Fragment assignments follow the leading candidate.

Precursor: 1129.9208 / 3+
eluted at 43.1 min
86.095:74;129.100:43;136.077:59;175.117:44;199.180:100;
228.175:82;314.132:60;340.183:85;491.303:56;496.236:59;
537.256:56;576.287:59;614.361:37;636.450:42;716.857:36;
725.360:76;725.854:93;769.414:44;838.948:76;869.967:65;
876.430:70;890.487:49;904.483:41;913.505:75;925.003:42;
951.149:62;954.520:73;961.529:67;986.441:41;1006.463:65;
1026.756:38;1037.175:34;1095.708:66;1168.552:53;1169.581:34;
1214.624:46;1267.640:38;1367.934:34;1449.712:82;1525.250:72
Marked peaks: {"199.18": "a2+", "1449.71": "y13+", "725.36": "y13++", "913.51": "b16++", "86.10": "immonium L/I", "876.43": "y8+", "961.53": "b17-NH3++", "1006.46": "y9-NH3+", "869.97": "b15++", "314.13": "internal-PTD", "576.29": "y5+", "769.41": "b7+", "175.12": "y1+", "904.48": "b16-H2O++", "716.86": "y13-NH3++"}
Sequences that fit: {"LIINADELAQMWKVLSLPTDLFNSVMNVGR": 0.60}
Neutral mass: 3386.741 Da

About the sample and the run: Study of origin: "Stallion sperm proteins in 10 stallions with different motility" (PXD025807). Species sampled: Equus caballus. Sample details: material: spermatozoa; method: reversed-phase UHPLC, positive ESI, Q-TOF, auto MS/MS, label-free. Proteins were cut into peptides with trypsin. Tandem mass spectra were obtained by CID.